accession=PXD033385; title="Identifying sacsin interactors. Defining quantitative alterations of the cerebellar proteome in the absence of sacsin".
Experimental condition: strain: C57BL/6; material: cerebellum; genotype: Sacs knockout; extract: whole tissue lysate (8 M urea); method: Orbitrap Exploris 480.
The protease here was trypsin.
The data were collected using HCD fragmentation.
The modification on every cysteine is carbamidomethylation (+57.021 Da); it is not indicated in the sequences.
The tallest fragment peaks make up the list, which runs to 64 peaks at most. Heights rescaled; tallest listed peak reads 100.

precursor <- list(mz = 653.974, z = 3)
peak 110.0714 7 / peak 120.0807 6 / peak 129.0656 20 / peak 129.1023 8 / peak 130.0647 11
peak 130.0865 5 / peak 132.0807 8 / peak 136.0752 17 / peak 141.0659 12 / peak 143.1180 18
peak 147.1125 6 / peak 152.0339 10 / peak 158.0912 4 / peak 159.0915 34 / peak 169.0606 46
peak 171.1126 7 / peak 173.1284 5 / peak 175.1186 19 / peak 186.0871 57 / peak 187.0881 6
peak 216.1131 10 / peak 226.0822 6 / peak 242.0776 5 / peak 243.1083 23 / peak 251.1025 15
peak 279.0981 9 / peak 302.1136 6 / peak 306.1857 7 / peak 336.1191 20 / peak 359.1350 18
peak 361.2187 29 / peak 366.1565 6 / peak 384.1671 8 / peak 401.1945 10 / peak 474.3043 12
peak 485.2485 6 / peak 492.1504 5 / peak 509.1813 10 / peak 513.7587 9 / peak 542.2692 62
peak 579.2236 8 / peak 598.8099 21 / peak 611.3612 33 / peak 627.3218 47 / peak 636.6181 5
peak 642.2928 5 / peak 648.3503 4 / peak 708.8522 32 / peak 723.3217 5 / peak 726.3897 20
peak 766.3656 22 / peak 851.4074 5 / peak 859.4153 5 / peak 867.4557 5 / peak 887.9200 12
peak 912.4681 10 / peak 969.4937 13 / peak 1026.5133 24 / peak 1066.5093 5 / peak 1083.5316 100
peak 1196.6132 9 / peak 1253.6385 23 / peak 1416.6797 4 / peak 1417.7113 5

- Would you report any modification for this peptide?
  No, there is none to report.

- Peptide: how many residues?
  Length: 18 residues.

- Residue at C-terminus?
  Residue: arginine (R).

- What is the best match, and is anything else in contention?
  GQGWDYGIGGGWDHISVR
Confidence: 99%

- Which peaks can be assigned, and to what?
  1083.5316 is y10; 542.2692 is y10^2; 186.0871 is b2; 627.3218 is y12^2; 169.0606 is b2-NH3; 159.0915 is W immonium; 611.3612 is y5; 708.8522 is y13^2; 361.2187 is y3; 1026.5133 is y9; 1253.6385 is y12; 243.1083 is b3; 766.3656 is y14^2; 598.8099 is y11^2; 726.3897 is y6; 336.1191 is int DYG; 175.1186 is y1; 359.1350 is int GWD; 143.1180 is int GI-CO; 136.0752 is Y immonium; 251.1025 is int DY-CO; 969.4937 is y8; 887.9200 is y16^2; 474.3043 is y4; 912.4681 is y7; 513.7587 is y9^2; 1196.6132 is y11; 279.0981 is int DY; 306.1857 is y5^2; 110.0714 is H immonium; 171.1126 is int GI; 187.0881 is b2 M+1; 302.1136 is int WD; 226.0822 is b3-NH3; 485.2485 is y8^2; 1066.5093 is y10-NH3; 859.4153 is y15^2; 158.0912 is a2

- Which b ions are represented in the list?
  b2 and b3.

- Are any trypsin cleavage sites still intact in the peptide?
  None.

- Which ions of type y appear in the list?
  y1, y3, y4, y5, y6, y7, y8, y9, y10, y11, y12, y13, y14, y15 and y16.